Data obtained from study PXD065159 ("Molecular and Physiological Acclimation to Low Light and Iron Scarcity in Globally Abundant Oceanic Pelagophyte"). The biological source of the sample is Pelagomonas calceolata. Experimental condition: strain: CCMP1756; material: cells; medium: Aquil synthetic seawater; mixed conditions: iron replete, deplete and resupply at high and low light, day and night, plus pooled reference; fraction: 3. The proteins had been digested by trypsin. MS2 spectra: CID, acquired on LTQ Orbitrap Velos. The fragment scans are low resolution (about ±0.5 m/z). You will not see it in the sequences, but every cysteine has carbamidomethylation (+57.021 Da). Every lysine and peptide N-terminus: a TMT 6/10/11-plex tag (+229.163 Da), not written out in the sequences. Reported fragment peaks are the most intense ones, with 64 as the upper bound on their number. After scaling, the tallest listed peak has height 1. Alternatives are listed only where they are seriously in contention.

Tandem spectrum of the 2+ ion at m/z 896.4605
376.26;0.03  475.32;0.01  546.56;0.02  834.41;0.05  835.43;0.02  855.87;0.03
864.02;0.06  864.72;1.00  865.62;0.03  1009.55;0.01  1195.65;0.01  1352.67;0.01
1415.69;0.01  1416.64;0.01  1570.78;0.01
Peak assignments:
y1+ 376.26
y2+ 475.32
b10+ 1416.64
y8+ 1195.65
y7+ 1009.55
y10+ 1415.69
What it could be:
1. M[+15.9949]GYWDANYAVK	fairly high, 90%
Modified residues: oxidation on M1
Molecular formula: C77[13C]8H124N16[15N]2O22S
Precursor error: -0.2 ppm
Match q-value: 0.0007
Observed mass: 1790.906 Da